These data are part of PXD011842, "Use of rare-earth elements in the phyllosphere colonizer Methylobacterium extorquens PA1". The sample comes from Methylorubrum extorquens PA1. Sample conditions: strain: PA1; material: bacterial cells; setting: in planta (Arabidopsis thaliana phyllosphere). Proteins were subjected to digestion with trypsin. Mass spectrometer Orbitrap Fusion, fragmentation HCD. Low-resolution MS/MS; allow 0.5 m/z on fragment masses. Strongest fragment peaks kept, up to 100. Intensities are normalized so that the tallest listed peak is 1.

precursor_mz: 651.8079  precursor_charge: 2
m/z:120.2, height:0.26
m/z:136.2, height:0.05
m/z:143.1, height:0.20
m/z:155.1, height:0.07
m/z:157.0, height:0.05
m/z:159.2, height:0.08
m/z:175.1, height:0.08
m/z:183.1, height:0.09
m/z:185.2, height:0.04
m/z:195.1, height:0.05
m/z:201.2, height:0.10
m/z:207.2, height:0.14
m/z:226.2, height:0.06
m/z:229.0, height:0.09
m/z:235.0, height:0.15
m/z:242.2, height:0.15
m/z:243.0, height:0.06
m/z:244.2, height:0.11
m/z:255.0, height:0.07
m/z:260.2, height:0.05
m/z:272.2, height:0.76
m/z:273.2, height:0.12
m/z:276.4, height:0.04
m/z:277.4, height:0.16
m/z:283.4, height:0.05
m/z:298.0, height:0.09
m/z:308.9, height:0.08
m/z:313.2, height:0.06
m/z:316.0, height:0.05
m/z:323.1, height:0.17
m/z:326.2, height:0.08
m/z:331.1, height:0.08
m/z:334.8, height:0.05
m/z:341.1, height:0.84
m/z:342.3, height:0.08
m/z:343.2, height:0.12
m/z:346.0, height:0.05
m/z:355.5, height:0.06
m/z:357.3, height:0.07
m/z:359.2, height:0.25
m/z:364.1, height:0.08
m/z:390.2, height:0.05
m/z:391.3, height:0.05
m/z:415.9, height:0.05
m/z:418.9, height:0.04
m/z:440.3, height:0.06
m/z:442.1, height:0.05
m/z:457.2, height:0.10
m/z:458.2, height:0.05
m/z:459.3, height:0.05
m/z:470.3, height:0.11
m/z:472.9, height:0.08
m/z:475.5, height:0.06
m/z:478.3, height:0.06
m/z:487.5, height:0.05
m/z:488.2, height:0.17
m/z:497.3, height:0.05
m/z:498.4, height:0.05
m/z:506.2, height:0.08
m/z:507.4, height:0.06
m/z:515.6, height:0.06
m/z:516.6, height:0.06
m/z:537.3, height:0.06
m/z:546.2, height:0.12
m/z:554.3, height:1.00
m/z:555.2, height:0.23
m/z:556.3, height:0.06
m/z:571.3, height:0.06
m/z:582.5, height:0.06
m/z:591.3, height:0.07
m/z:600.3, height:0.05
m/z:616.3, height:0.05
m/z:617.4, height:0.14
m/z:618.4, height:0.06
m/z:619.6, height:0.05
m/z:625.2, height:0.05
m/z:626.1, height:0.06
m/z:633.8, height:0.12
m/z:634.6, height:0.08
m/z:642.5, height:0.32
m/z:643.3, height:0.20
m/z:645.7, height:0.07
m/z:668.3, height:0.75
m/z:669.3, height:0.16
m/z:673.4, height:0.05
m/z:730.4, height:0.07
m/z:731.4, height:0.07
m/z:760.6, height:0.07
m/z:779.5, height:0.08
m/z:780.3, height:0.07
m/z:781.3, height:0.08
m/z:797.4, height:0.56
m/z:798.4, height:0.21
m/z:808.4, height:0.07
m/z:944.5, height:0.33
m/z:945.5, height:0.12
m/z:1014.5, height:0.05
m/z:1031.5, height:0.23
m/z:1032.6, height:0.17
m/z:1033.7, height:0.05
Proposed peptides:
1) [Carbamyl]-DLSFENPNAPR: 90%
PTMs: carbamylation on the N-terminus
Chemical formula: C55H83N17O20
Theoretical neutral mass: 1301.6000 Da
Explained intensity: 59%
Backbone bonds with an ion: 8 of 10
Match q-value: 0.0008
Protein: Protein-export protein SecB (secB, A0A1S1P824)
Residues: 30-40
Species: Methylorubrum extorquens
Precursor neutral mass: 1301.601 Da
Stretches of unproven order: D1-L2, A9-P10
Explained peaks: y5 = 554.3, b3-H2O = 341.1, y2 or b2 = 272.2, y6 = 668.3, y7 = 797.4, y8 = 944.5, prec-H2O^2 = 642.5, Imm-F = 120.2, b3 = 359.2, y9 = 1031.5, y5+i = 555.2, y7+i = 798.4, y9+i = 1032.6, b4-H2O = 488.2, y6+i = 669.3, b5-H2O = 617.4, y3 = 343.2, y8+i = 945.5, a2 = 244.2, y4 = 457.2, y3-NH3 = 326.2, a3 = 331.1, y8^2 = 472.9, b4 = 506.2, y1 = 175.1, y7-H2O = 779.5, b5-H2O+i = 618.4, y4-NH3 = 440.3, y5-NH3 = 537.3, a4 = 478.3